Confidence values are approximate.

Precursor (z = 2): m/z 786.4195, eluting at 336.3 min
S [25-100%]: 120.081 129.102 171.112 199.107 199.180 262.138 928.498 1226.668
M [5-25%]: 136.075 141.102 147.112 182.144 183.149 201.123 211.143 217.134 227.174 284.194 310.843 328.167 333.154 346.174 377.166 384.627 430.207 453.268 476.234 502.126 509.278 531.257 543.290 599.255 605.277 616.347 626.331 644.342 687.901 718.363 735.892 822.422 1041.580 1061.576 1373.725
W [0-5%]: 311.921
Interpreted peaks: immonium F 120.081, y1-H2O 129.102, y1 147.112, a2 171.112, internal-LP-CO 183.149, b2 199.107, internal-IL-CO 199.180, internal-LP 211.143, internal-IL 227.174, y2 262.138, b3-H2O 328.167, internal-FGQ 333.154, b3 346.174, y3 377.166, internal-PFGQ 430.207, internal-PILE 453.268, y4 476.234, b5 531.257, internal-PFGQL 543.290, y5 605.277, a6 616.347, b6-H2O 626.331, b6 644.342, y6 718.363, y13^2 735.892, y8 928.498, y9 1041.580, y11 1226.668, y12 1373.725
Candidates:
1) TPFGQLPILEVDDK: 0.99
Precursor error: +0.1 ppm
Intensity explained: 84%
Bonds covered: 11 of 13
Observed mass: 1570.824 Da
Residues whose order the peaks leave open: G4-Q5, P7-I8

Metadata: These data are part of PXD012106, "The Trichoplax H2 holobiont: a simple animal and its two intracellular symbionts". Taxonomy: Trichoplax sp. H2. Experimental condition: material: whole animals. The protein sample was treated with trypsin for digestion. Instrument = Q Exactive; fragmentation = HCD.